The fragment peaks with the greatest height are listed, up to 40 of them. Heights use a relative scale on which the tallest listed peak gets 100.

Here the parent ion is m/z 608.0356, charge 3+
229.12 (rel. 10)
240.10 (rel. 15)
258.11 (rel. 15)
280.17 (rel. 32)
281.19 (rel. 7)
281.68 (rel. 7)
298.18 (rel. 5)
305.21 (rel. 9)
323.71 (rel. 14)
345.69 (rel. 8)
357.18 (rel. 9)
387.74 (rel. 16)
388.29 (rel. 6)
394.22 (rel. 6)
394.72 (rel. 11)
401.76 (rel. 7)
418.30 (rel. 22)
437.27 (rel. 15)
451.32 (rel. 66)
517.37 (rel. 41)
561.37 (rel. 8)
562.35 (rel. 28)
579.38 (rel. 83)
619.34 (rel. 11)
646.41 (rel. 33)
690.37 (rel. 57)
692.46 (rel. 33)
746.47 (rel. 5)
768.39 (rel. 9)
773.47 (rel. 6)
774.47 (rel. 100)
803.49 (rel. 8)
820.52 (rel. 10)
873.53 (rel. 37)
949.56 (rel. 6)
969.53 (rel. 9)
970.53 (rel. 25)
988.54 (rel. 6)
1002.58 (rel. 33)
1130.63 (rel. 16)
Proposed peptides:
1) [+304.2071]-LVEQVEQIQK[+304.2071]	high
Monoisotopic mass: 1821.0857 Da; Mass error: -0.4 ppm; Intensity explained: 71%; Bond coverage: 9 of 9; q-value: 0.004; Source protein: Transmembrane emp24 domain-containing protein 9 (TMED9, Q9BVK6); Position in protein: 171-180; Cleavage: one end was not made by the enzyme
Ions assigned:
229.12 (rel. 10) [internal-VE]
240.10 (rel. 15) [internal-EQ-H2O]
258.11 (rel. 15) [internal-EQ]
280.17 (rel. 32) [none]
281.19 (rel. 7) [none]
281.68 (rel. 7) [y2-NH3^2+]
298.18 (rel. 5) [none]
305.21 (rel. 9) [whole tag]
323.71 (rel. 14) [none]
345.69 (rel. 8) [none]
357.18 (rel. 9) [internal-VEQ]
387.74 (rel. 16) [none]
388.29 (rel. 6) [none]
394.22 (rel. 6) [none]
394.72 (rel. 11) [none]
401.76 (rel. 7) [none]
418.30 (rel. 22) [b1]
437.27 (rel. 15) [none]
451.32 (rel. 66) [y1]
517.37 (rel. 41) [b2]
561.37 (rel. 8) [y2-H2O]
562.35 (rel. 28) [y2-NH3]
579.38 (rel. 83) [y2]
619.34 (rel. 11) [none]
646.41 (rel. 33) [b3]
690.37 (rel. 57) [none]
692.46 (rel. 33) [y3]
746.47 (rel. 5) [a4]
768.39 (rel. 9) [none]
773.47 (rel. 6) [none]
774.47 (rel. 100) [b4]
803.49 (rel. 8) [y4-NH3]
820.52 (rel. 10) [y4]
873.53 (rel. 37) [b5]
949.56 (rel. 6) [y5]
969.53 (rel. 9) [none]
970.53 (rel. 25) [none]
988.54 (rel. 6) [none]
1002.58 (rel. 33) [b6]
1130.63 (rel. 16) [b7]

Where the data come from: Organism(s): Homo sapiens. The sample was digested using trypsin. Peptides were fragmented with HCD and the spectra were recorded on Orbitrap Fusion Lumos.